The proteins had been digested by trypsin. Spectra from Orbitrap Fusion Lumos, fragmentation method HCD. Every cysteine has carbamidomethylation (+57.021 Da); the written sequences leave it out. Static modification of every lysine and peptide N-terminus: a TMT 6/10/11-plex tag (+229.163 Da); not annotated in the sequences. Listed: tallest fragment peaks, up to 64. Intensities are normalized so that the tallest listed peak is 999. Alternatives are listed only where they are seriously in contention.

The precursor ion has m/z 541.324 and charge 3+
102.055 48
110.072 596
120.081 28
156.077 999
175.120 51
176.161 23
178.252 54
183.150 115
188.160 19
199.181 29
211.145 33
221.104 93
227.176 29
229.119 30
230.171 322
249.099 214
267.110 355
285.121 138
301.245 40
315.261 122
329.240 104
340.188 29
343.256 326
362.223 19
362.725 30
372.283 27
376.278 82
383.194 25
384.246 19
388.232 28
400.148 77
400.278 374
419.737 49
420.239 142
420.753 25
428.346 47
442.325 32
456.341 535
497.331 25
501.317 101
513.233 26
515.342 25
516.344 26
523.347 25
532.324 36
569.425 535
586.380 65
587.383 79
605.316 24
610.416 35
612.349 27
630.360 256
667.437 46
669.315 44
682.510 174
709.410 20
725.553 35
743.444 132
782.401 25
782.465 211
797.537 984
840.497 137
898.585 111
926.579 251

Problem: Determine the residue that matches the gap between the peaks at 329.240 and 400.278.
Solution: The residue matching the gap of 71.038 is alanine (A), residue mass 71.037.

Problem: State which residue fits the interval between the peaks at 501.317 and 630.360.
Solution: Here the gap is 129.043, a match for glutamate (E) with its residue mass of 129.043.

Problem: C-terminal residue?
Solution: Residue: arginine (R).

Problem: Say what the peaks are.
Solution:
y1 +R: 175.120
y3 +NV: 388.232
y4 +L: 501.317
y5 +E: 630.360
y6 +I: 743.444
y7 +P: 840.497
y7++: 420.753
b1 +V: 329.240
b2 +A: 400.278
b3 +P: 497.331
b4 +L: 610.416
b5 +G: 667.437
b6 +D: 782.465
y5-H2O: 612.349
a1: 301.245
a2: 372.283
imm(E): 102.055
tag ion: 230.171

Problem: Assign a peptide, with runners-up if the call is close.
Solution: VAPLGDPIELNVR
P(correct): 0.99

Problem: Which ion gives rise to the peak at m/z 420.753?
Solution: That's y7++ at m/z 420.753, in other words the last 7 residues (PIELNVR), charge 2+.

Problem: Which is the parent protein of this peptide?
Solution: FeoA family protein (Dhaf_3460, B8FQ17), residues 44 to 56.

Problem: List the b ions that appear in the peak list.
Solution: b1, b2, b3, b4, b5 and b6.